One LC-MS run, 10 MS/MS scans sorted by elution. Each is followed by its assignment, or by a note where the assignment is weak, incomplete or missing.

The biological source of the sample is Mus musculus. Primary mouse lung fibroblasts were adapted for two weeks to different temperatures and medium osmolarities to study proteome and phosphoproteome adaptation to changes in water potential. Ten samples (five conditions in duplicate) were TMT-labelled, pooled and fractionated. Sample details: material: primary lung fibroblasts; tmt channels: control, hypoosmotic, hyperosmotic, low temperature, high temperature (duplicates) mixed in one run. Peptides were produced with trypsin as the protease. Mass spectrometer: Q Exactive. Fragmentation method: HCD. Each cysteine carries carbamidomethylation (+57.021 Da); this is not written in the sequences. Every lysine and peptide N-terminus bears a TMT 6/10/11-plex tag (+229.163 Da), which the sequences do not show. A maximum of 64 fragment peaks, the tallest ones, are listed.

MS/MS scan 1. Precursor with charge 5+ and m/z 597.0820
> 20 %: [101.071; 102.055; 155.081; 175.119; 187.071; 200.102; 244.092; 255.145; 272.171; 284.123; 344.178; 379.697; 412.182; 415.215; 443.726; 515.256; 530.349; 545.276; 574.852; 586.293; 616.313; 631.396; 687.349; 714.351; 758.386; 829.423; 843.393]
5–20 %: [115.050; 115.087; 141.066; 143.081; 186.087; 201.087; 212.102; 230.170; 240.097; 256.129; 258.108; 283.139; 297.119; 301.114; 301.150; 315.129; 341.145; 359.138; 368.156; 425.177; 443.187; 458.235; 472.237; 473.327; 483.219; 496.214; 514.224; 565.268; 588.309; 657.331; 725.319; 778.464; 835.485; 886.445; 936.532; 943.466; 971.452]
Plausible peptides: {"DEAAAAAGGEGAAAPGEQAGGAGAEGAAGGEPR as its M+1 isotope": "firm, 98%"}
Ions assigned:
ion	m/z
imm. Q	101.071
imm. E	102.055
internal-GG	115.050
internal-AA-CO	115.087
internal-AA	143.081
internal-PG	155.081
y(1)	175.119
internal-AGG	186.087
internal-GE	187.071
internal-QA	200.102
internal-EA	201.087
intact tag	230.170
internal-EQ-H2O	240.097
internal-GGE	244.092
y(2)-NH3	255.145
internal-EQ	258.108
y(2)	272.171
internal-PGE	284.123
internal-GEQ-H2O	297.119
internal-GGEG	301.114
internal-GEQ	315.129
internal-GGEP	341.145
internal-PGEQ	412.182
y(4)	458.235
internal-PGEQA	483.219
y(5)	515.256
b(3)	545.276
y(6)	586.293
b(4)	616.313
y(7)	657.331
b(5)	687.349
y(8)	714.351
b(6)	758.386
b(7)	829.423
y(9)	843.393
b(8)	886.445
b(9)	943.466
y(11)	971.452

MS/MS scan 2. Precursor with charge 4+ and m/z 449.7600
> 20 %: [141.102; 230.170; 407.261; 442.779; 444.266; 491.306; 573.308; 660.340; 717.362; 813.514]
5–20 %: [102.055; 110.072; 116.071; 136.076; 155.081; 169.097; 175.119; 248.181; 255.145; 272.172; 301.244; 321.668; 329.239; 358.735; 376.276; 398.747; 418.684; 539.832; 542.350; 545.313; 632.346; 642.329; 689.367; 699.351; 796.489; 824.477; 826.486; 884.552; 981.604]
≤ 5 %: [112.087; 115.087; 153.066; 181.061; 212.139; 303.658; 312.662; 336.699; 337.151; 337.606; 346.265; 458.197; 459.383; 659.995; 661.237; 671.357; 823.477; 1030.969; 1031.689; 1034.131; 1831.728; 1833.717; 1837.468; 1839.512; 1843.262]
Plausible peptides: {"VDESGPPAPSKPR as its M+1 isotope": "firm, 99%"}
Ions assigned:
ion	m/z
imm. E	102.055
imm. R-NH3	112.087
internal-PA-CO	141.102
internal-GP	155.081
internal-PA	169.097
y(1)	175.119
intact tag	230.170
y(2)-NH3	255.145
y(2)	272.172
a(1)	301.244
b(1)	329.239
y(4)++	358.735
y(5)-NH3++	398.747
y(5)++	407.261
y(6)++	442.779
b(2)	444.266
y(7)++	491.306
y(8)++	539.832
internal-PSK	542.350
a(3)	545.313
b(3)	573.308
a(4)	632.346
b(4)-H2O	642.329
b(4)	660.340
a(5)	689.367
b(5)-H2O	699.351
b(5)	717.362
y(5)-NH3	796.489
y(5)	813.514
y(6)	884.552
y(7)	981.604

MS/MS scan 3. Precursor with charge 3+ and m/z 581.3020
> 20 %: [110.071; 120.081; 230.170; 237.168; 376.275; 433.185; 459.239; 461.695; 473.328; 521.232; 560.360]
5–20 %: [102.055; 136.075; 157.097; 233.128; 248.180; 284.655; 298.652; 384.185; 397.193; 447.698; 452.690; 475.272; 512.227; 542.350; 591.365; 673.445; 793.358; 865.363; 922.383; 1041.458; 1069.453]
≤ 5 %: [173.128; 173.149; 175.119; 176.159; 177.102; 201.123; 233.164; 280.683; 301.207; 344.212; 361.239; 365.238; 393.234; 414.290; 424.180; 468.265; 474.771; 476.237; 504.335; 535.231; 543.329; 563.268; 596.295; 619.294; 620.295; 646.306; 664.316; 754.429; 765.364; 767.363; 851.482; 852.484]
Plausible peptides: no reliable match

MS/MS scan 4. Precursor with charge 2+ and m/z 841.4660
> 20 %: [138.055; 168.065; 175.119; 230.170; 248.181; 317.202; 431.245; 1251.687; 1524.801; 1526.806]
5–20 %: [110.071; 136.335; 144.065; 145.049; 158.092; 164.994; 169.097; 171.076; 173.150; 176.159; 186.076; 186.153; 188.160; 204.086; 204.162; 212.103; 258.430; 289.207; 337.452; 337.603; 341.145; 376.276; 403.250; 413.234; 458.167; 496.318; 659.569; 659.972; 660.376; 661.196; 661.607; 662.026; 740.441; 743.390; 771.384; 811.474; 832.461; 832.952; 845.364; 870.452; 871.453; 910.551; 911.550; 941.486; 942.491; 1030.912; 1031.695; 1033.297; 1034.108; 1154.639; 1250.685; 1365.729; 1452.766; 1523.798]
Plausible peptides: {"SNPNEVAPALQGVR as its M+1 isotope": "good, 90%"}
Ions assigned:
ion	m/z
y(1)-NH3	158.092
y(1)	175.119
intact tag	230.170
a(1)	289.207
b(1)	317.202
internal-PNE	341.145
a(2)	403.250
b(2)-H2O	413.234
b(2)	431.245
y(7)	740.441
a(5)	743.390
b(5)	771.384
y(8)	811.474
b(6)	870.452
b(6) isotope	871.453
y(9)	910.551
y(9) isotope	911.550
b(7)	941.486
b(7) isotope	942.491
y(12)	1250.685
y(12) isotope	1251.687

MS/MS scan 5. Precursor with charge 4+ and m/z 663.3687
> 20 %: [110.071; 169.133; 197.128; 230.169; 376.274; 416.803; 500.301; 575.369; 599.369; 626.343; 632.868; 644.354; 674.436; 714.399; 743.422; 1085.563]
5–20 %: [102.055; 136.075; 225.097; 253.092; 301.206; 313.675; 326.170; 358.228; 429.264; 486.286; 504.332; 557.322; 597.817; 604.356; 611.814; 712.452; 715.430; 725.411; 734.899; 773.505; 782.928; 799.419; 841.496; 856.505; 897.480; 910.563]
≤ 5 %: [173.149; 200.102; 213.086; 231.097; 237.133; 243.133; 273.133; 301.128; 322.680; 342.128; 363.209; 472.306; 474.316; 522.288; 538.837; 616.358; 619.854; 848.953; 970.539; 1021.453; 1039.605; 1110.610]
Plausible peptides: {"QAGASVLPVETEAQEHVVAQK as its M+1 isotope": "firm, 99%"}
Ions assigned:
ion	m/z
imm. E	102.055
imm. H	110.071
internal-PV-CO	169.133
internal-PV	197.128
internal-AQ	200.102
internal-ET-H2O	213.086
intact tag	230.169
internal-ET	231.097
internal-HV	237.133
internal-PVE	326.170
b(1)	358.228
y(1)	376.274
b(2)	429.264
b(3)	486.286
y(2)	504.332
b(4)	557.322
y(3)	575.369
a(5)	616.358
y(9)++	619.854
b(5)-H2O	626.343
b(5)	644.354
y(4)	674.436
a(6)	715.430
b(6)-H2O	725.411
y(11)++	734.899
b(6)	743.422
y(5)	773.505
y(12)++	799.419
y(13)++	848.953
b(7)	856.505
y(14)++	897.480
y(6)	910.563
y(7)	1039.605

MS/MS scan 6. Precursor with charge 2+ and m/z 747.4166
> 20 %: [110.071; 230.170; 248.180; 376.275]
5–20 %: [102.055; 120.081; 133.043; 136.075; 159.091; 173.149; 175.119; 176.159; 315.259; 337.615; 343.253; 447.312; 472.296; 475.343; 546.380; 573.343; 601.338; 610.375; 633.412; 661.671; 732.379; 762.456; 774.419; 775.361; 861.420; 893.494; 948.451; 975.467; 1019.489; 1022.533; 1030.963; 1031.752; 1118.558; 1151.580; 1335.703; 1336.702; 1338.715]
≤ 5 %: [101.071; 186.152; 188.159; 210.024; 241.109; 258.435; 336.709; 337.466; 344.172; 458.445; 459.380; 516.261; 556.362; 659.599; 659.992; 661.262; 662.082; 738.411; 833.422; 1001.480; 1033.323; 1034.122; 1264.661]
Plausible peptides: {"LQ[Deamidated]EMESAVK": "firm, 99%"}
Ions assigned:
ion	m/z
imm. E	102.055
intact tag	230.170
a(1)	315.259
b(1)	343.253
y(1)	376.275
b(2)	472.296
y(2)	475.343
y(3)	546.380
a(3)	573.343
b(3)	601.338
y(4)	633.412
b(4)	732.379
precursor-H2O++	738.411
y(5)	762.456
a(5)	833.422
b(5)	861.420
y(6)	893.494
b(6)	948.451
b(7)-H2O	1001.480
b(7)	1019.489
y(7)	1022.533
b(8)	1118.558
y(8)	1151.580

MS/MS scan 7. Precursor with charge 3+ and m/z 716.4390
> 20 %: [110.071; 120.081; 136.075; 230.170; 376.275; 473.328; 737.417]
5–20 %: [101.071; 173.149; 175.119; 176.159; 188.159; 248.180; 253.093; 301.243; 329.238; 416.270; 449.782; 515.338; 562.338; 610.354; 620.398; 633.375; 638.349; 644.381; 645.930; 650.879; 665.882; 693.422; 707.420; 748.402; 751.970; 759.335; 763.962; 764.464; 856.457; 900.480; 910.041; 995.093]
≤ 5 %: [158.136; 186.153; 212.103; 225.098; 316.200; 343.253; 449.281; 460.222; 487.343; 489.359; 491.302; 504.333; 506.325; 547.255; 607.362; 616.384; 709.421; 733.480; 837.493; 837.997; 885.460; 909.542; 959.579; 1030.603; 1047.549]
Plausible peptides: {"VSVEPDKSLIFPK as its M+1 isotope": "firm, 99%"}
Ions assigned:
ion	m/z
imm. F	120.081
intact tag	230.170
a(1)	301.243
b(1)	329.238
y(1)	376.275
b(2)	416.270
y(2)	473.328
a(3)	487.343
b(3)	515.338
b(7)++	607.362
a(4)	616.384
y(3)	620.398
b(4)	644.381
y(7)++	645.930
b(8)++	650.879
b(9)++	707.420
y(4)	733.480
y(9)++	751.970
b(10)++	763.962
b(10)++ isotope	764.464
b(11)++	837.493
b(11)++ isotope	837.997
b(6)	856.457
y(12)++	909.542
y(12)++ isotope	910.041

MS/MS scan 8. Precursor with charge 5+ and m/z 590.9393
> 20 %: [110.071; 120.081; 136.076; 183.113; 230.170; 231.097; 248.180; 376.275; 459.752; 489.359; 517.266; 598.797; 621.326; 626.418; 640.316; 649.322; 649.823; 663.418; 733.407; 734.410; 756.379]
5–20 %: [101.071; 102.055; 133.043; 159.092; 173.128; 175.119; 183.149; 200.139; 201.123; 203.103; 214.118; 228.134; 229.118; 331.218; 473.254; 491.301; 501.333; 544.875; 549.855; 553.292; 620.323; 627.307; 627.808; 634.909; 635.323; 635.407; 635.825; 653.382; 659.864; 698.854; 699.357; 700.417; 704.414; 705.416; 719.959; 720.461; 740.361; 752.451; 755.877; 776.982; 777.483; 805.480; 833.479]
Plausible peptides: {"GRVNFDDYTVNLGGLKDHIK as its M+2 isotope": "firm, 99%"}
Ions assigned:
ion	m/z
imm. H	110.071
imm. F	120.081
imm. Y	136.076
internal-TV-CO	173.128
internal-TV-H2O	183.113
internal-NL-CO	200.139
internal-TV	201.123
internal-VN	214.118
internal-NL	228.134
intact tag	230.170
y(1)	376.275
b(6)++	459.752
y(2)	489.359
b(7)++	517.266
y(5)++	549.855
b(8)++	598.797
y(3)	626.418
y(7)++	634.909
y(7)++ isotope	635.407
b(9)-H2O++	640.316
b(9)++	649.322
b(9)++ isotope	649.823
y(8)++	663.418
b(10)++	698.854
b(10)++ isotope	699.357
y(9)++	719.959
y(9)++ isotope	720.461
b(11)++	755.877
b(11)++ isotope	756.379
y(10)++	776.982
y(10)++ isotope	777.483

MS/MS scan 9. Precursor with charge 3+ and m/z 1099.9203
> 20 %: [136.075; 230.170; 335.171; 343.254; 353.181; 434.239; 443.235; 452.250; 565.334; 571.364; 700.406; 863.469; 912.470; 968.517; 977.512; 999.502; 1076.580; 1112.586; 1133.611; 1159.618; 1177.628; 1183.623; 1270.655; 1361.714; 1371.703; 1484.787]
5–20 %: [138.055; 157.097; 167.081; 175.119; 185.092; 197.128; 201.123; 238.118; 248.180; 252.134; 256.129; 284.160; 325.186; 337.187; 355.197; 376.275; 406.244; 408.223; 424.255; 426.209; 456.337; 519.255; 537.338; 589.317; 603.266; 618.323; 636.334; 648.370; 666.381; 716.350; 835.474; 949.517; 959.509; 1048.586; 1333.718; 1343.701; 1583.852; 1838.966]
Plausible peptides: {"LLDEYNVTPSPPGTVLTSALSPVLCGPNR as its M+1 isotope": "firm, 99%"}
Ions assigned:
ion	m/z
imm. Y	136.075
internal-PS-CO	157.097
internal-PS-H2O	167.081
y(1)	175.119
internal-PS	185.092
internal-PV	197.128
internal-VT	201.123
intact tag	230.170
internal-PGT-H2O	238.118
internal-PPG	252.134
internal-PGT	256.129
internal-SPV	284.160
b(1)	343.254
internal-PPGT	353.181
internal-PGTV	355.197
y(4)-NH3	426.209
y(4)	443.235
internal-PPGTV	452.250
b(2)	456.337
internal-PPGTVL	565.334
b(3)	571.364
y(5)	603.266
b(4)	700.406
y(6)	716.350
a(5)	835.474
b(5)	863.469
y(8)	912.470
a(6)	949.517
b(6)-H2O	959.509
y(19)++	968.517
b(6)	977.512
y(9)	999.502
a(7)	1048.586
b(7)	1076.580
y(10)	1112.586
b(8)-H2O	1159.618
b(8)	1177.628
y(11)	1183.623
y(12)	1270.655
a(10)	1333.718
b(10)-H2O	1343.701
b(10)	1361.714
y(13)	1371.703
y(14)	1484.787
y(15)	1583.852
y(18)	1838.966

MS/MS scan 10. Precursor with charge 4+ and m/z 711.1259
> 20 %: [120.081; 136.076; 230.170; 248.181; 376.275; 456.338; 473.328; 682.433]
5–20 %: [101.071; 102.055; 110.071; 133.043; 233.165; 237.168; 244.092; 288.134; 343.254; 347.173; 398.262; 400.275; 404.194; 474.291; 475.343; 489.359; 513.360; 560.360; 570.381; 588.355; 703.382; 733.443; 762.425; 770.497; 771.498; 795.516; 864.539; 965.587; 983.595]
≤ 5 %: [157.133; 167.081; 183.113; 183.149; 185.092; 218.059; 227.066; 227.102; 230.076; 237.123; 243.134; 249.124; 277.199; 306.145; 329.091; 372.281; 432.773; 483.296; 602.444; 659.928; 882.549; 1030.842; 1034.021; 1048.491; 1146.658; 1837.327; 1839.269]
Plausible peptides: {"IIPEISTYVGTFLEGCQDDPK as its M+1 isotope": "firm, 99%"}
Ions assigned:
ion	m/z
imm. Q	101.071
imm. E	102.055
imm. F	120.081
imm. C(cam)	133.043
imm. Y	136.076
internal-GC	218.059
internal-PE	227.102
intact tag	230.170
y(2)++	237.168
internal-EI	243.134
internal-QD	244.092
internal-TF	249.124
internal-GTF-H2O	288.134
internal-GTF	306.145
b(1)	343.254
y(1)	376.275
b(2)	456.338
y(2)	473.328
y(3)	588.355
b(4)	682.433
y(4)	703.382
b(5)	795.516
b(6)-H2O	864.539
b(6)	882.549
b(7)-H2O	965.587
b(7)	983.595
y(7)	1048.491
b(8)	1146.658